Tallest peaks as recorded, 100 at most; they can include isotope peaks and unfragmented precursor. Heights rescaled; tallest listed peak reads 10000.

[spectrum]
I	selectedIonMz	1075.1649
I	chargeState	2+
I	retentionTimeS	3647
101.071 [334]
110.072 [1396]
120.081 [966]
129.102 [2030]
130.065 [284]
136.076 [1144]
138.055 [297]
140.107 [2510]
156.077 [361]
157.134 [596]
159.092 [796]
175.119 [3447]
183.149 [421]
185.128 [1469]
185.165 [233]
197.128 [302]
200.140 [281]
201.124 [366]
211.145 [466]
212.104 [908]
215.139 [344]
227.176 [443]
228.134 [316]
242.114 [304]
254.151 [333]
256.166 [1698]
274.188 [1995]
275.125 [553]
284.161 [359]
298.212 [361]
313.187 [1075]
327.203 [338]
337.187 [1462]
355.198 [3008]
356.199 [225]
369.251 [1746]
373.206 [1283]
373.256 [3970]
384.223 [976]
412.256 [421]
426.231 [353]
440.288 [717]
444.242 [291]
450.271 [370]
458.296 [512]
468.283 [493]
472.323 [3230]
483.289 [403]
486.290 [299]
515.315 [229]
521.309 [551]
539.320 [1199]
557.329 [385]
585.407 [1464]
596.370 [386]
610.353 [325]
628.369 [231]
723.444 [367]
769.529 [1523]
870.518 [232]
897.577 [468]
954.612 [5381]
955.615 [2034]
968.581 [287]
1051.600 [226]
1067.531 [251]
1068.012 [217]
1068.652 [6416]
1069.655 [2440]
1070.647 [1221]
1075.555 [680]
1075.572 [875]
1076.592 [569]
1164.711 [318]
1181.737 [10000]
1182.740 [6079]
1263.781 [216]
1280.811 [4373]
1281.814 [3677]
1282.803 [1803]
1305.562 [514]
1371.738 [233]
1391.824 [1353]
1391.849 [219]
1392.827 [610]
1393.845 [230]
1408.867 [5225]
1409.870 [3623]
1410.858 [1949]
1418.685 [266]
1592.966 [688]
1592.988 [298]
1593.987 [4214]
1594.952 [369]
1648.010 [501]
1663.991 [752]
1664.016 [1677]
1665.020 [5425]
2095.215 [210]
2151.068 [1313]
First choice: LASTIAK[Propionyl]QVLNGQK[Propionyl]IVVVR, high, 90%
PTMs: propionylation on K7 and propionylation on K14 | Calculated monoisotopic mass: 2148.2994 Da | Precursor mass error: +7.4 ppm | Intensity explained: 67% | Bonds covered: 16 of 18 | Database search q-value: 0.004 | Protein: Large ribosomal subunit protein uL13B (RPL16B, P26785) | Stretches of unproven order: L1-A2, S3-T4
Fragment matches: y1 +R 175.119, y2 +V 274.188, y3 +V 373.256, y4 +V 472.323, y5 +I 585.407, y6 +K[Propionyl] 769.529, y7 +Q 897.577, y8 +G 954.612, y9 +N 1068.652, y10 +L 1181.737, y11 +V 1280.811, y12 +Q 1408.867, y13 +K[Propionyl] 1592.988, y14 +A 1664.016, b2 +LA 185.128, b4 +ST 373.206, b5 +I 486.290, b6 +A 557.329, b9 +K[Propionyl]QV 968.581, y10-NH3 1164.711, y11-NH3 1263.781, y12-NH3 1391.849, b3-H2O 254.151, b4-H2O 355.198, b5-H2O 468.283, b6-H2O 539.320, b7-H2O 723.444, a2 157.134, a5 458.296, internal TI-H2O 197.128, internal QV-CO 200.140, internal TI 215.139, internal QV 228.134, internal AK[Propionyl] 256.166, internal K[Propionyl]I 298.212, internal K[Propionyl]Q 313.187, internal VLN 327.203, internal IAK[Propionyl] 369.251, internal AK[Propionyl]Q 384.223, internal K[Propionyl]QV 412.256, internal AK[Propionyl]QV 483.289, Imm-Q 101.071, b4-H2O iso1 356.199, y8 iso1 955.615, y9 iso1 1069.655, y10 iso1 1182.740, y11 iso1 1281.814, y12 iso1 1409.870

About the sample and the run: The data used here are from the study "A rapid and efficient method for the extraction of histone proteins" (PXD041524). organism=Saccharomyces cerevisiae. The study develops a filter-aided sample preparation method using acidified ethanol to extract histones from yeast and mammalian cells, aiming to preserve histone integrity and prevent H3 N-terminal clipping. Histone modifications are then profiled by LC-MS/MS, including in fungal clinical isolates available in small amounts. Digestion of the proteins employed trypsin. Instrument = Q Exactive HF.